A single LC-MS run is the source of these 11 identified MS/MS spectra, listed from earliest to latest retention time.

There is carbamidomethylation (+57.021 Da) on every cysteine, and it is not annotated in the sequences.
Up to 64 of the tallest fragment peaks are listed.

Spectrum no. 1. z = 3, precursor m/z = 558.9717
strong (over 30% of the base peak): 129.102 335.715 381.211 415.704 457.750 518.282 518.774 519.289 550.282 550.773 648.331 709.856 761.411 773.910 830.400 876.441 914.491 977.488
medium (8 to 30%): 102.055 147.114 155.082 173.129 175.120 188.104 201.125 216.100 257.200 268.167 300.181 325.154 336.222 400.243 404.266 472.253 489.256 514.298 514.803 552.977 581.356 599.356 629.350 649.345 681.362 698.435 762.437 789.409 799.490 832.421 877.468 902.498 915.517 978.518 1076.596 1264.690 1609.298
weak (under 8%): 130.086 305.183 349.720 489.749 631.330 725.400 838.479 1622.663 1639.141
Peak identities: imm(E) at 102.055, b2(2+) at 129.102, internal GP at 155.082, internal TV-CO at 173.129, y1 at 175.120, internal TV at 201.125, b2 at 257.200, b6(2+) at 300.181, b7(2+) at 349.720, y6(2+) at 381.211, b8(2+) at 400.243, y3 at 404.266, b9(2+) at 457.750, y8(2+) at 489.256, b10(2+) at 514.298, y4 at 519.289, parent-H2O(3+) at 552.977, b6 at 599.356, y5 at 648.331, y12(2+) at 681.362, y13(2+) at 709.856, y6 at 761.411, y14(2+) at 773.910, y7 at 876.441, b9 at 914.491, y8 at 977.488
Rank 1: KKGPSTVTDLEDTKR
Match confidence: very high, 99%
Mods: none
Molecular formula: C70H123N21O26
Protein: AP-2 complex subunit alpha-2 (AP2A2, O94973)
Residues whose order the peaks leave open: P4-T6, T13-K14

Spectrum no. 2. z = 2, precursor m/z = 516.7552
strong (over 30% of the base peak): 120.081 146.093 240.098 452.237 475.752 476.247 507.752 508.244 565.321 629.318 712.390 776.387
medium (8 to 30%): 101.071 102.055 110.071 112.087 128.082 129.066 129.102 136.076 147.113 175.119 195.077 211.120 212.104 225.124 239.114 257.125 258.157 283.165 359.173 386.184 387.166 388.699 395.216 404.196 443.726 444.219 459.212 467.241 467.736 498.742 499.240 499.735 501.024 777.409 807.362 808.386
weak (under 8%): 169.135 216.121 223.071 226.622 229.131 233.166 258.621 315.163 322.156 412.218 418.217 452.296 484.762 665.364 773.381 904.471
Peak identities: a1 at 101.071, imm(H) at 110.071, imm(R-NH3) at 112.087, imm(F) at 120.081, y1 at 175.119, y4-CH4SO(2+) at 226.622, a2 at 229.131, b2-H2O at 239.114, b2-NH3 at 240.098, b2 at 257.125, y2-CH4SO at 258.157, y4(2+) at 258.621, y5-CH4SO(2+) at 283.165, y5(2+) at 315.163, y2 at 322.156, b3-H2O at 386.184, b3-NH3 at 387.166, y6(2+) at 388.699, y3-CH4SO at 395.216, b3 at 404.196, y7-NH3(2+) at 444.219, y4-CH4SO at 452.237, y3 at 459.212, parent-H2O(2+) at 507.752, parent-NH3(2+) at 508.244, y5-CH4SO at 565.321, y5 at 629.318, y6-CH4SO at 712.390, y6 at 776.387
Rank 1: QQFLGHM[+15.9949]R
Match confidence: very high, 99%
Mods: oxidation on M7
Molecular formula: C44H69N15O12S
Protein: Aspartyl/asparaginyl beta-hydroxylase (ASPH, Q12797)
Residues whose order the peaks leave open: none

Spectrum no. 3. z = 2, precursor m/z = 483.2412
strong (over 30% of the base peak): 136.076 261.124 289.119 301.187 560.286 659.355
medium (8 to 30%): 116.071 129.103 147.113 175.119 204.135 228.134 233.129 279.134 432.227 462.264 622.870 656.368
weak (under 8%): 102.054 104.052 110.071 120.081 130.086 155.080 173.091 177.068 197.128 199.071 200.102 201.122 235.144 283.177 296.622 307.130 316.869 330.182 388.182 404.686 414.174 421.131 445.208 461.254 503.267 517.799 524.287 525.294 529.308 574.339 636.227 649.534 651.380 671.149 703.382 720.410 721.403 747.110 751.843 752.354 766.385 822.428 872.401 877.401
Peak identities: imm(M) at 104.052, a1 at 116.071, y1-H2O at 129.103, y1-NH3 at 130.086, imm(Y) at 136.076, y1 at 147.113, internal PG at 155.080, y2 at 204.135, internal VGA at 228.134, a2 at 279.134, y3-H2O at 283.177, b2-H2O at 289.119, y3 at 301.187, b2 at 307.130, y7(2+) at 330.182, b3-H2O at 388.182, y4 at 432.227, b4-H2O at 445.208, y5 at 503.267, y6 at 560.286, y7 at 659.355, y8 at 822.428
Rank 1: [+42.0106]-TYVGAMPGK
Match confidence: very high, 99%
Mods: acetylation on the N-terminus
Molecular formula: C43H68N10O13S
Protein: Lon protease homolog, mitochondrial (LONP1, P36776)
Residues whose order the peaks leave open: none

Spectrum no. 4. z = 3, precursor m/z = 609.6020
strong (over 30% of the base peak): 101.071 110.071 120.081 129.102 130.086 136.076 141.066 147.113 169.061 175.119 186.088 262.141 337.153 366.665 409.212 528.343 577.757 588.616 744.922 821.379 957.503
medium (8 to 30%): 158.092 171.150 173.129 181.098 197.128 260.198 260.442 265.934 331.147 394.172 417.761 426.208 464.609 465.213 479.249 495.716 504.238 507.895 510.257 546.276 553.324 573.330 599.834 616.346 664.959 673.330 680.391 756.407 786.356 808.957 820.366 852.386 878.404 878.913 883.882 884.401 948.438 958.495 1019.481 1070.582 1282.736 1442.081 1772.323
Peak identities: imm(Q) at 101.071, imm(H) at 110.071, imm(F) at 120.081, y1-H2O at 129.102, y1-NH3 at 130.086, imm(Y) at 136.076, y1 at 147.113, a2 at 158.092, b2-NH3 at 169.061, b2 at 186.088, y2 at 262.141, b7(2+) at 366.665, y3 at 409.212, b9-NH3(2+) at 495.716, b9(2+) at 504.238, y4 at 510.257, b10(2+) at 577.757, y5 at 673.330, y6 at 820.366, y13(2+) at 821.379
Rank 1: ANANHHSFQM[+15.9949]YTFDK
Match confidence: very high, 99%
Mods: oxidation on M10
Molecular formula: C80H111N23O25S
Protein: Guanine nucleotide exchange factor VAV2 (VAV2, P52735)
Residues whose order the peaks leave open: A1-N2, A3-S7, F8-Q9

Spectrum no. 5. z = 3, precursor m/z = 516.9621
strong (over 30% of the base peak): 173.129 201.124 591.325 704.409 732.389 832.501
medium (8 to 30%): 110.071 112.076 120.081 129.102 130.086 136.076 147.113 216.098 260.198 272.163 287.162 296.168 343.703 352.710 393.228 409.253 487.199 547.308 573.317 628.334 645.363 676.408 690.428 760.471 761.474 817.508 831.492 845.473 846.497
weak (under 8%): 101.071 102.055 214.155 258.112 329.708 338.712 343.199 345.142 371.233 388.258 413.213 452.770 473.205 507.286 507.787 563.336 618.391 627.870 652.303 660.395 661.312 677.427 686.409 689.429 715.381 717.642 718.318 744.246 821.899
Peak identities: imm(Q) at 101.071, imm(E) at 102.055, a1 at 112.076, y1-H2O at 129.102, y1-NH3 at 130.086, y1 at 147.113, internal LS-CO at 173.129, internal LS at 201.124, internal SQ at 216.098, internal QE at 258.112, y2 at 260.198, b5-H2O(2+) at 287.162, b2 at 296.168, b6-H2O(2+) at 343.703, internal SQE at 345.142, b6(2+) at 352.710, y3-NH3 at 371.233, y3 at 388.258, b3 at 393.228, b7(2+) at 409.253, b8(2+) at 452.770, internal SQEQ at 473.205, b9-H2O(2+) at 507.787, a5 at 563.336, b5-H2O at 573.317, b5 at 591.325, y5-NH3 at 628.334, y5 at 645.363, b6-H2O at 686.409, b6 at 704.409, y6 at 732.389, b7 at 817.508, y7 at 845.473
Rank 1: [+42.0106]-PRPPTLLSQEQIK
Match confidence: very high, 99%
Mods: acetylation on the N-terminus
Molecular formula: C69H117N19O21
Protein: Eukaryotic translation initiation factor 3 subunit B (EIF3B, P55884)
Residues whose order the peaks leave open: P1-R2, P4-T5, Q9-E10

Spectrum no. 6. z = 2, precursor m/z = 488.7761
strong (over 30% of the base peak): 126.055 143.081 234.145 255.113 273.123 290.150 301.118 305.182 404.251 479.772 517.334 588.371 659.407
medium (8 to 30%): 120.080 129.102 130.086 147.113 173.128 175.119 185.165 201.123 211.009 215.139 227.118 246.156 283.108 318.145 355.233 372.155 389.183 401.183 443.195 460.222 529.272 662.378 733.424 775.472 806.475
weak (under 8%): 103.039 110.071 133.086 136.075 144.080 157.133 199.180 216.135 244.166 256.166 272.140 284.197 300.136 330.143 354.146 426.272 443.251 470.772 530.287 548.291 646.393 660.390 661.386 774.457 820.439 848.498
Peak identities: imm(F) at 120.080, y1-H2O at 129.102, y1-NH3 at 130.086, a1 at 143.081, y1 at 147.113, y2-H2O at 216.135, y2 at 234.145, internal AAL at 256.166, internal ALV at 284.197, a2 at 290.150, b2-H2O at 300.136, b2-NH3 at 301.118, y3 at 305.182, b2 at 318.145, internal AALV at 355.233, b3-NH3 at 372.155, b3 at 389.183, y4 at 404.251, b4-NH3 at 443.195, b4 at 460.222, parent-H2O(2+) at 479.772, y5 at 517.334, y6 at 588.371, y7 at 659.407, y8 at 806.475
Rank 1: [+42.0106]-QFAALVASK
Match confidence: very high, 99%
Mods: acetylation on the N-terminus
Molecular formula: C45H73N11O13
Protein: 26S proteasome non-ATPase regulatory subunit 1 (PSMD1, Q99460)
Residues whose order the peaks leave open: none

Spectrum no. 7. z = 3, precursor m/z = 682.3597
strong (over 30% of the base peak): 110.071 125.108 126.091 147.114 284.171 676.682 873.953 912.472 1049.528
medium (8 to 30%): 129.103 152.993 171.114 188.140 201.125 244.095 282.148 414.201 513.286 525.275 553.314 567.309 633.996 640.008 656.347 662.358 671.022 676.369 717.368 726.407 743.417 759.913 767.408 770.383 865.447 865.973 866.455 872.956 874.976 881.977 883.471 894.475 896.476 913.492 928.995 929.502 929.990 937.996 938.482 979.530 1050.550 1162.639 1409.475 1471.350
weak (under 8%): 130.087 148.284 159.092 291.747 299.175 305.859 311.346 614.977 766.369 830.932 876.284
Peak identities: imm(H) at 110.071, y1-H2O at 129.103, y1-NH3 at 130.087, y1 at 147.114, imm(W) at 159.092, b1 at 171.114, internal VT at 201.125, internal QD at 244.095, b2-NH3 at 282.148, y2 at 284.171, b2 at 299.175, b3 at 414.201, y4 at 513.286, y8(2+) at 525.275, b9(2+) at 567.309, parent-H2O(3+) at 676.369, parent-NH3(3+) at 676.682, b11(2+) at 717.368, y6 at 726.407, y12(2+) at 759.913, b6 at 770.383, b7-H2O at 865.447, b14-NH3(2+) at 872.956, y14(2+) at 873.953, b7 at 883.471, y7-H2O at 894.475, y7 at 912.472, y15-H2O(2+) at 928.995, y15-H2O(2+) M+1 at 929.502, y15(2+) at 937.996, b8-NH3 at 979.530, y8 at 1049.528, y9 at 1162.639
Rank 1: [+42.0106]-KQDIENILHWNVTQHK
Match confidence: very high, 99%
Mods: acetylation on the N-terminus
Molecular formula: C91H141N27O27
Protein: Cytoplasmic aconitate hydratase (ACO1, P21399)
Residues whose order the peaks leave open: E5-N6, T13-Q14

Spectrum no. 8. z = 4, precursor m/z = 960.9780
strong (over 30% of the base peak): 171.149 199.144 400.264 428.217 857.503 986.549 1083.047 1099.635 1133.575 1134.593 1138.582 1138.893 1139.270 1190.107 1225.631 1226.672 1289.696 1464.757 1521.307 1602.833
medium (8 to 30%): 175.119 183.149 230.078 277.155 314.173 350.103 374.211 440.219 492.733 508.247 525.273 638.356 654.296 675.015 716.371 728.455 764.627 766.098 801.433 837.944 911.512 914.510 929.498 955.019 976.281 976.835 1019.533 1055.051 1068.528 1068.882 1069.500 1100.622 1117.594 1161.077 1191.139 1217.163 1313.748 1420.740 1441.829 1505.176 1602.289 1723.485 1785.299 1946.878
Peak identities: a2 at 171.149, y1 at 175.119, b2 at 199.144, b3 at 314.173, internal SDM[+15.9949] at 350.103, internal PIY at 374.211, y3 at 400.264, b4 at 428.217, internal DNPI at 440.219, b5-NH3 at 508.247, b5 at 525.273, b6 at 638.356, y6 at 728.455, b7 at 801.433, y7 at 857.503, b8 at 914.510, y8 at 986.549, y29(3+) at 1068.528, y19(2+) at 1083.047, y9 at 1099.635, y20(2+) at 1133.575, y31(3+) at 1138.582, y21(2+) at 1190.107, y22(2+) at 1225.631, y29(2+) at 1602.289
Rank 1: VVDNPIYLSDM[+15.9949]GAALTGAESHELQDVLEETNIPKR
Match confidence: high, 90%
Mods: oxidation on M11
Molecular formula: C165H266N44O59S
Protein: Lon protease homolog, mitochondrial (LONP1, P36776)
Residues whose order the peaks leave open: S9-A13, G17-V26, T30-I32, P33-K34

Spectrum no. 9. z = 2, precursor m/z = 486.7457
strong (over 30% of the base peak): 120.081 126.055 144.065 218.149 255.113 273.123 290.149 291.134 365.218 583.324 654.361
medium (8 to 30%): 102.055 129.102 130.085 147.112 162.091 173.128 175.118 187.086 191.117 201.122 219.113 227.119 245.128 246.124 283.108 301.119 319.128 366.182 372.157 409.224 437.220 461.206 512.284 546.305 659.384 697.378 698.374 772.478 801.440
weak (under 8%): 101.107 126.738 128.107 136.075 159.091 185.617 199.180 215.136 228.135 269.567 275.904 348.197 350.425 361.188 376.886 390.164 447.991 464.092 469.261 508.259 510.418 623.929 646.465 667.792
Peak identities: imm(K) at 101.107, imm(E) at 102.055, imm(F) at 120.081, y1-H2O at 129.102, y1-NH3 at 130.085, a1 at 144.065, y1 at 147.112, internal FA-CO at 191.117, y2-NH3 at 201.122, y2 at 218.149, internal FA at 219.113, internal FAA at 290.149, a2 at 291.134, b2-H2O at 301.119, b2 at 319.128, y3 at 365.218, internal AFF at 366.182, b3-H2O at 372.157, b3 at 390.164, internal FAAF at 437.220, b4 at 461.206, y4 at 512.284, y5 at 583.324, y6 at 654.361
Rank 1: [+42.0106]-EFAAFFAK
Match confidence: very high, 99%
Mods: acetylation on the N-terminus
Molecular formula: C49H65N9O12
Protein: Exocyst complex component 4 (EXOC4, Q96A65)
Residues whose order the peaks leave open: E1-F2

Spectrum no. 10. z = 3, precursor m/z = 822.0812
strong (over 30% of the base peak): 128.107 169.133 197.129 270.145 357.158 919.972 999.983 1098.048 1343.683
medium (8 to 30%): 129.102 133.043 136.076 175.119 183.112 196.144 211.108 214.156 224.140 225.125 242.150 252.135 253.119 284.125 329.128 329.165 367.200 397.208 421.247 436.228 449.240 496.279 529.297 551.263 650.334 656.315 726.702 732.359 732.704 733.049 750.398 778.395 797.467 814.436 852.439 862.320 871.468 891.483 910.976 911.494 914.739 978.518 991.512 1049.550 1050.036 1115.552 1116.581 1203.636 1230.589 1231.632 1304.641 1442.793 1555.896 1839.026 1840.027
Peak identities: a1 at 128.107, imm(C(cam)) at 133.043, internal PV-CO at 169.133, y1 at 175.119, internal PV at 197.129, a2 at 242.150, b2-H2O at 252.135, b2-NH3 at 253.119, b2 at 270.145, internal PAD at 284.125, internal CPA at 329.128, internal PVC at 357.158, b3 at 367.200, internal PADL at 397.208, y3 at 436.228, b4-NH3 at 449.240, internal PADLV at 496.279, y4 at 551.263, y5 at 650.334, y6 at 778.395, y7 at 891.483, y16-H2O(2+) at 910.976, y16(2+) at 919.972, y8 at 978.518, y17(2+) at 999.983, y19(2+) at 1098.048, y9 at 1115.552, y10 at 1230.589, y11 at 1343.683
Rank 1: [+42.0106]-INPVCPADLVIDHSIQVDFNR
Match confidence: very high, 99%
Mods: acetylation on the N-terminus
Molecular formula: C108H170N30O34S
Protein: Cytoplasmic aconitate hydratase (ACO1, P21399)
Residues whose order the peaks leave open: I1-N2, P6-V10, F19-N20

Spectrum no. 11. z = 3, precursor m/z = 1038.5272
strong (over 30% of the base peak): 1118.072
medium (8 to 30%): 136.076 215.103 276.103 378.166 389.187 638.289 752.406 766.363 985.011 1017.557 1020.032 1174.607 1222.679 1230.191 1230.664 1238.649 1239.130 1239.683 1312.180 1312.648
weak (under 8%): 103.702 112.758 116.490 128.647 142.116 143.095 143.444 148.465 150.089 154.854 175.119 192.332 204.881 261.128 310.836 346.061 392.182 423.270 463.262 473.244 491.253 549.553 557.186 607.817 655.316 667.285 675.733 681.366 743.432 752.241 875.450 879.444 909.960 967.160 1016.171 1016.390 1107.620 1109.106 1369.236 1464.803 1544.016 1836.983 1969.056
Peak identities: imm(Y) at 136.076, y1 at 175.119, b2 at 215.103, internal LM[+15.9949] at 261.128, internal M[+15.9949]Q at 276.103, b3 at 378.166, internal LM[+15.9949]Q at 389.187, internal DYL at 392.182, b4-H2O at 473.244, b4 at 491.253, b5 at 638.289, y5 at 681.366, y6 at 752.406, b6 at 766.363, b7 at 879.444, y16-H2O(2+) at 909.960, y25(3+) at 967.160, y18(2+) at 1020.032, y9 at 1107.620, y20(2+) at 1118.072, y21(2+) at 1174.607, y22(2+) at 1238.649, y23(2+) at 1312.180, y12 at 1464.803
Rank 1: VDYLM[+15.9949]QLPVAMEAATNKDELIAYELTR
Match confidence: high, 90%
Mods: oxidation on M5
Molecular formula: C137H221N33O45S2
Protein: Ubiquitin carboxyl-terminal hydrolase 13 (USP13, Q92995)
Residues whose order the peaks leave open: V1-D2, P8-V9, A10-T15, N16-D18, E19-I21, Y23-T26

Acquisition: Source organism: Homo sapiens. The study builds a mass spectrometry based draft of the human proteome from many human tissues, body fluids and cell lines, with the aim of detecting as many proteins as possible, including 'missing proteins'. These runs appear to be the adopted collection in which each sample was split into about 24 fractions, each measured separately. Enzyme used for proteolysis: trypsin. Fragmentation type: HCD.